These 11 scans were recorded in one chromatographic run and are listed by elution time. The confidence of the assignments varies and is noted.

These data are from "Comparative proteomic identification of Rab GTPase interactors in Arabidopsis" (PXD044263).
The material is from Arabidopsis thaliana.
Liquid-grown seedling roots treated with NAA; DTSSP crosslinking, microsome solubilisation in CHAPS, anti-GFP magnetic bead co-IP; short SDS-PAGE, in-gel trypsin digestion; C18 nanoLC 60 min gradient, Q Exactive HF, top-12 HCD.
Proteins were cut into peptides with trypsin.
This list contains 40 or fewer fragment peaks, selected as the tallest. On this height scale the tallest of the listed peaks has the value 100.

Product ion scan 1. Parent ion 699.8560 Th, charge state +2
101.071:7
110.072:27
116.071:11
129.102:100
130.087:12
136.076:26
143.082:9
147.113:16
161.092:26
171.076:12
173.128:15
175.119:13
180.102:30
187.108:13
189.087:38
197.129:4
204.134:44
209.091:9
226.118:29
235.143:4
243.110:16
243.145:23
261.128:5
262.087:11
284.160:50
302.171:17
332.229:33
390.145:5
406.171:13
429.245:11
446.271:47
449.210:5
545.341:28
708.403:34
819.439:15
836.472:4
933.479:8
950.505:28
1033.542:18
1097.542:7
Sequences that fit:
- TSLM[Oxidation]NQYVNK[Carbamidomethyl]K [fair]
Peak annotations: 101.071: immonium Q, 129.102: y1-H2O, 130.087: y1-NH3, 136.076: immonium Y, 147.113: y1, 161.092: a2, 171.076: b2-H2O, 189.087: b2, 243.110: int. NQ, 261.128: int. LM[Oxidation], 262.087: int. M[Oxidation]N, 284.160: b3-H2O, 302.171: b3, 332.229: y2, 390.145: int. M[Oxidation]NQ, 406.171: int. NQY, 429.245: y3-NH3, 446.271: y3, 449.210: b4, 545.341: y4, 708.403: y5, 819.439: y6-NH3, 933.479: y7-NH3, 950.505: y7, 1033.542: y8-CH4SO, 1097.542: y8

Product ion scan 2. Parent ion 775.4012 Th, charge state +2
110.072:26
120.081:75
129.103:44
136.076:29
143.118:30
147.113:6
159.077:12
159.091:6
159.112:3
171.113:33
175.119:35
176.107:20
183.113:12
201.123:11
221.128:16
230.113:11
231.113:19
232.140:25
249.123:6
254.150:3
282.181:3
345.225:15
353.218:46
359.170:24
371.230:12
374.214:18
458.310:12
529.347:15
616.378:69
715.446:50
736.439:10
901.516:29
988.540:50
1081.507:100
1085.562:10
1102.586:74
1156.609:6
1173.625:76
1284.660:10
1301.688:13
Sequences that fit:
- FTQANSE[Carbamidomethyl]VSALLGR [good]
Precursor error: -1.1 ppm; Residues the ladder does not order: F1-T2
Peak annotations: 120.081: immonium F, 143.118: int. LG-CO, 159.077: int. SA, 171.113: int. LG, 175.119: y1, 221.128: a2, 230.113: int. TQ, 231.113: b2-H2O, 232.140: y2, 249.123: b2, 345.225: y3, 359.170: b3-H2O, 371.230: int. VSAL, 458.310: y4, 529.347: y5, 616.378: y6, 715.446: y7, 901.516: y8, 988.540: y9, 1085.562: y10-NH3, 1102.586: y10, 1173.625: y11, 1284.660: y12-NH3, 1301.688: y12

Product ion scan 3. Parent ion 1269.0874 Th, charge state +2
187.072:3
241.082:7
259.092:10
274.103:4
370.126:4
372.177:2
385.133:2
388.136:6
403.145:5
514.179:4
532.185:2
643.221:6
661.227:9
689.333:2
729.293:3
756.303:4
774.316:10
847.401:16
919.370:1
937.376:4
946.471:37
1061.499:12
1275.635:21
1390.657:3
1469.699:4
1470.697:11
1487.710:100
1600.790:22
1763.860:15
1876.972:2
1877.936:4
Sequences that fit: no reliable match

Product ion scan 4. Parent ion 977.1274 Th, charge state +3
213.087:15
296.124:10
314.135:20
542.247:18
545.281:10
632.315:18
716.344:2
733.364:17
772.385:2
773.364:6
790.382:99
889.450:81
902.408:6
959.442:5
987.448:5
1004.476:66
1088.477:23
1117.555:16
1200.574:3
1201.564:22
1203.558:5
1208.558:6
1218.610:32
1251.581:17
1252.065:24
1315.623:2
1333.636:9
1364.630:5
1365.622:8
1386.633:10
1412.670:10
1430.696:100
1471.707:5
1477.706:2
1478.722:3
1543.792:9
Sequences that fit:
- DALKSGEEEELYLPDTIDVGTSNQQR, carrying a sodium ion in place of a proton (+21.982 Da) at an undetermined site [good]
Peak annotations: 213.087: int. PD, 296.124: int. PDT-H2O, 314.135: int. PDT, 542.247: int. PDTID, 545.281: y4, 632.315: y5, 716.344: y6-NH3, 733.364: y6, 772.385: y14^2, 773.364: y7-NH3, 790.382: y7, 889.450: y8, 959.442: b9, 987.448: y9-NH3, 1004.476: y9, 1117.555: y10, 1201.564: y11-NH3, 1218.610: y11, 1251.581: y22^2, 1315.623: y23^2, 1333.636: y12, 1412.670: y13-H2O, 1430.696: y13, 1543.792: y14

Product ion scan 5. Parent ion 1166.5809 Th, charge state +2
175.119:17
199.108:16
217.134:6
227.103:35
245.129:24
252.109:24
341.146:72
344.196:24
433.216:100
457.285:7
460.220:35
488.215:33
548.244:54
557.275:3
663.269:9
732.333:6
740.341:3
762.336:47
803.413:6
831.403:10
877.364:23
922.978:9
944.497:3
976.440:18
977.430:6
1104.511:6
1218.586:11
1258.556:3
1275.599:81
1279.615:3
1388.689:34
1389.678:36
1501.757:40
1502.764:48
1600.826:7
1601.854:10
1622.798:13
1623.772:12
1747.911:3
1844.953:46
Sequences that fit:
- PENFPFVLIGNKVDVDDGNSR [firm]
Precursor error: -1.0 ppm; Termini: one end was not made by the enzyme; Residues the ladder does not order: P1-E2, G18-S20
Peak annotations: 175.119: y1, 199.108: a2, 227.103: b2, 245.129: y2-NH3, 341.146: b3, 344.196: int. PFV, 433.216: y4, 457.285: int. PFVL, 460.220: a4, 488.215: b4, 548.244: y5, 663.269: y6, 732.333: b6, 762.336: y7, 803.413: a7, 831.403: b7, 877.364: y8, 922.978: y17^2, 944.497: b8, 976.440: y9, 1104.511: y10, 1218.586: y11, 1258.556: y12-NH3, 1275.599: y12, 1388.689: y13, 1501.757: y14, 1502.764: y14 iso1, 1600.826: y15, 1747.911: y16, 1844.953: y17

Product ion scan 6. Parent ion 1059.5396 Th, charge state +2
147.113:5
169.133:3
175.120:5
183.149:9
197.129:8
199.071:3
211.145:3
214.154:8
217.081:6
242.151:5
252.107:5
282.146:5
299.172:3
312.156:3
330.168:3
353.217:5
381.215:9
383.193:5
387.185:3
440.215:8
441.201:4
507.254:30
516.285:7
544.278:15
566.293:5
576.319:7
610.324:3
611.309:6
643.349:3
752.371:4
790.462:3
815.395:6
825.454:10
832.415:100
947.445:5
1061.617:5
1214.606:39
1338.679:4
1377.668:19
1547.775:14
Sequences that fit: none found

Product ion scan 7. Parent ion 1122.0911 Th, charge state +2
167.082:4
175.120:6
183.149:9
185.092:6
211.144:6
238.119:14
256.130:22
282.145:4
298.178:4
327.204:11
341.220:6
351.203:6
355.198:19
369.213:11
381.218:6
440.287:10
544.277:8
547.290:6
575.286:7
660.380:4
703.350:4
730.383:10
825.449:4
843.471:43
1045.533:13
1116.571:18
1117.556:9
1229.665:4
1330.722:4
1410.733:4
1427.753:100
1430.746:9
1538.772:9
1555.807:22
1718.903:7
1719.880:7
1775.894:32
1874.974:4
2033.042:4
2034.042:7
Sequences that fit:
- IPSAVGYQPTLASDLGALQE[Carbamidomethyl]R [fair]
Peak annotations: 167.082: int. PS-H2O, 175.120: y1, 183.149: a2, 185.092: int. PS, 211.144: b2, 238.119: int. PSA-H2O, 256.130: int. PSA, 298.178: b3, 341.220: a4, 351.203: b4-H2O, 355.198: int. PSAV, 369.213: b4, 575.286: int. PSAVGY, 730.383: y6, 825.449: y7-H2O, 843.471: y7, 1045.533: y9, 1116.571: y10, 1229.665: y11, 1330.722: y12, 1410.733: y13-NH3, 1427.753: y13, 1538.772: y14-NH3, 1555.807: y14, 1718.903: y15, 1775.894: y16, 1874.974: y17, 2033.042: y19, 2034.042: y19 iso1

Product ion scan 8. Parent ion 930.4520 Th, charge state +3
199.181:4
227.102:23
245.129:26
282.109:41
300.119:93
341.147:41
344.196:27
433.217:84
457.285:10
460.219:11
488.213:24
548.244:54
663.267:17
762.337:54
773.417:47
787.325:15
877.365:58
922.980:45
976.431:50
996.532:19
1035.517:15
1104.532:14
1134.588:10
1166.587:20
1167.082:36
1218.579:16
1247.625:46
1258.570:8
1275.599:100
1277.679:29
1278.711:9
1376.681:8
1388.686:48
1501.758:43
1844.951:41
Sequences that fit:
- ASPSDPENFPFVLIGNKVDVDDGNSR [firm]
Precursor error: +1.4 ppm; Termini: one end was not made by the enzyme; Residues the ladder does not order: A1-D5, P6-N8, P10-V12, G23-R26
Peak annotations: 227.102: int. PE, 245.129: y2-NH3, 282.109: int. PSD-H2O, 300.119: int. PSD, 341.147: int. PEN, 344.196: int. PFV, 433.217: y4, 457.285: int. PFVL, 488.213: int. PENF, 548.244: y5, 663.267: y6, 762.337: y7, 877.365: y8, 922.980: y17^2, 976.431: y9, 996.532: y18^2, 1104.532: y10, 1166.587: y21^2, 1167.082: y21^2 iso1, 1218.579: y11, 1258.570: y12-NH3, 1275.599: y12, 1388.686: y13, 1501.758: y14, 1844.951: y17

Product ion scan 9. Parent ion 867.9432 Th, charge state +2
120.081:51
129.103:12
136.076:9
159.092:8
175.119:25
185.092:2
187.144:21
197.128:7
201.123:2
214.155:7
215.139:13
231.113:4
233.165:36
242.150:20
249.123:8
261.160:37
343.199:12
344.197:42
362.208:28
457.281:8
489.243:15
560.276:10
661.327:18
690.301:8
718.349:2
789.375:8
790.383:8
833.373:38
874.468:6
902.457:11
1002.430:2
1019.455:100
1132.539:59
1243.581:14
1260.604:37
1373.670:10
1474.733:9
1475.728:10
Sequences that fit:
- IFTLQIWD[Carbamidomethyl]TAGQER [speculative]
- LFTLQIWD[Carbamidomethyl]TAGQER [speculative]
Peak annotations under the best match: 120.081: immonium F, 159.092: immonium W, 175.119: y1, 187.144: int. TL-CO, 197.128: int. TL-H2O, 214.155: int. LQ-CO, 215.139: int. TL, 231.113: int. FT-H2O, 233.165: a2, 242.150: int. LQ, 249.123: int. FT, 261.160: b2, 343.199: int. TLQ, 344.197: b3-H2O, 362.208: b3, 457.281: b4-H2O, 489.243: y4, 560.276: y5, 661.327: y6, 833.373: y7, 1002.430: y8-NH3, 1019.455: y8, 1132.539: y9, 1243.581: y10-NH3, 1260.604: y10, 1373.670: y11, 1474.733: y12, 1475.728: y12 iso1

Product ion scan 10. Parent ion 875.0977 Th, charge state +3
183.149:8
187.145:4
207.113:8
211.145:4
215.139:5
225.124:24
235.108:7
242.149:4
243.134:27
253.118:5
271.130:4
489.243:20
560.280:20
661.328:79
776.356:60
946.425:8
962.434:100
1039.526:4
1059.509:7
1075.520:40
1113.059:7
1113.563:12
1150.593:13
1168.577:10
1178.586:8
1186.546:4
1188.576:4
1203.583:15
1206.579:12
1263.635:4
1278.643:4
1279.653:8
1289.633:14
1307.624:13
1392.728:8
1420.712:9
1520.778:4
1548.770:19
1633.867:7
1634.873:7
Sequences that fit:
- [Acetyl]-EVQFEDRLFTLQIWDTAGQER [tentative]
Peak annotations: 187.145: int. TL-CO, 215.139: int. TL, 242.149: int. LQ, 243.134: a2, 253.118: b2-H2O, 271.130: b2, 489.243: y4, 560.280: y5, 661.328: y6, 776.356: y7, 946.425: b7, 962.434: y8, 1039.526: y17^2, 1059.509: b8, 1075.520: y9, 1113.059: y18^2, 1113.563: y18^2 iso1, 1168.577: y19-NH3^2, 1178.586: a9, 1186.546: y10-NH3, 1188.576: b9-H2O, 1203.583: y10, 1206.579: b9, 1289.633: b10-H2O, 1307.624: b10, 1392.728: a11, 1420.712: b11, 1520.778: a12, 1548.770: b12

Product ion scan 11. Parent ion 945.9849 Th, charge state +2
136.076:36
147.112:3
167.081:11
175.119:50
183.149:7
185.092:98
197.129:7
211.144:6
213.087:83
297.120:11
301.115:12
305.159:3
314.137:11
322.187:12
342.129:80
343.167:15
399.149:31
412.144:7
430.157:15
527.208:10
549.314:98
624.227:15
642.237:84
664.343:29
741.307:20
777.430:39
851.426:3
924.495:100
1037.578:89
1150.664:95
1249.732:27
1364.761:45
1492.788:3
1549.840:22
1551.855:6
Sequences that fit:
- [Delta:H(2)C(2)]-DAEGQDVLLFIDNIFR [good]
Precursor error: +1.5 ppm; Residues the ladder does not order: D1-A2, N13-I14
Peak annotations: 175.119: y1, 185.092: a2, 213.087: b2, 301.115: int. GQD, 305.159: y2-NH3, 314.137: a3, 322.187: y2, 342.129: b3, 399.149: b4, 430.157: int. EGQD, 527.208: b5, 549.314: y4, 624.227: b6-H2O, 642.237: b6, 664.343: y5, 741.307: b7, 777.430: y6, 924.495: y7, 1037.578: y8, 1150.664: y9, 1249.732: y10, 1364.761: y11, 1549.840: y13